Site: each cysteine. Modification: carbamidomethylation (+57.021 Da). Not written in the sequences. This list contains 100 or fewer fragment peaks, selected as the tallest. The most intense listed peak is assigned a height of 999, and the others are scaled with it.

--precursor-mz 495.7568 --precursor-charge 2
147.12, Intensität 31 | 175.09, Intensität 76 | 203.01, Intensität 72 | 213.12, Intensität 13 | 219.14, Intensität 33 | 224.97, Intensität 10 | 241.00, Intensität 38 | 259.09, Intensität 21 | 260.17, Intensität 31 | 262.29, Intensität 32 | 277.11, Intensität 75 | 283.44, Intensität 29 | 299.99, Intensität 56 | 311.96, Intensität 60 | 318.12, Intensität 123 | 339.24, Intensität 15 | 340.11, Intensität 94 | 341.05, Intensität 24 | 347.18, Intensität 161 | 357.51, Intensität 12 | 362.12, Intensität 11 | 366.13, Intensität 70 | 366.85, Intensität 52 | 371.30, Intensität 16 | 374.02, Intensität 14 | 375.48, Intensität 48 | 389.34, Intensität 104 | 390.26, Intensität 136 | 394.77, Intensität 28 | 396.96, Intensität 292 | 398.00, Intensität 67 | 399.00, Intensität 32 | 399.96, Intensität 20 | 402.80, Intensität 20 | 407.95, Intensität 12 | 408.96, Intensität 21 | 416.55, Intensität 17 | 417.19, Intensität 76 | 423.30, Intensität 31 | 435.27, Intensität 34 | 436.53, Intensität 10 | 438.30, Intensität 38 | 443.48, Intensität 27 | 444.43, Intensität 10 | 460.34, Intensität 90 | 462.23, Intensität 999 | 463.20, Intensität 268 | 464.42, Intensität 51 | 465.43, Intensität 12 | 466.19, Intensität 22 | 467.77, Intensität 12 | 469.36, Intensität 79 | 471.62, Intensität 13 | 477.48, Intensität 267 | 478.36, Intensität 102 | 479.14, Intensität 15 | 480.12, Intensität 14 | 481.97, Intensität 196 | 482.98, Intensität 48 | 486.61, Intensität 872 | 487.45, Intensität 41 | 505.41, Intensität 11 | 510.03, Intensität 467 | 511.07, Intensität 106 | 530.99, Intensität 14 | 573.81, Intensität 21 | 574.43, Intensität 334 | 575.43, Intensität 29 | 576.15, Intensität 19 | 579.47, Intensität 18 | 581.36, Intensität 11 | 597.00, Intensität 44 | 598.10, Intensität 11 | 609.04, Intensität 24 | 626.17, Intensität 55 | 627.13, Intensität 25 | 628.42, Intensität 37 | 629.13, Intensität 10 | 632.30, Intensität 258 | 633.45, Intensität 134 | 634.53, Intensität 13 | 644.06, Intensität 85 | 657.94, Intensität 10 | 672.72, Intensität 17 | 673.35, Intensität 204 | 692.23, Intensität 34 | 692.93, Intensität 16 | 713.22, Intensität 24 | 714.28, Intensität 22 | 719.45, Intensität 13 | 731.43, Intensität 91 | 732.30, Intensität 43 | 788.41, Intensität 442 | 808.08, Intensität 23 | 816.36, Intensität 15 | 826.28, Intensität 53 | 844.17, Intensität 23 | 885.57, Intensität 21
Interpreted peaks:
ion	m/z
y1	147.12
y2	260.17
y3	347.18
y4	460.34
y5	574.43
y6	673.35
y7	788.41
b2	203.01
b3	318.12
b4	417.19
b7	731.43
b3-H2O	299.99
a2	175.09
prec-H2O^2	486.61
y5 13C	575.43
b7 13C	732.30
Peptide matches:
1) DSDVNLSLK | 99%
Modifications: none
Theoretical neutral mass: 989.5029 Da
Precursor error: -3.9 ppm
Bonds covered: 7 of 8
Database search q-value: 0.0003
Neutral mass: 989.499 Da
Stretches of unproven order: D1-S2

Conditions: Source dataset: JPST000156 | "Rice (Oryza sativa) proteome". Taxonomy: Oryza sativa. Sample conditions: material: undifferentiated cultured cells; extract: tryptic digest; fraction: IEF fraction 1. Cleavage enzyme: trypsin. What were the spectra measured on? LTQ Orbitrap. Low-resolution MS/MS; allow 0.5 m/z on fragment masses.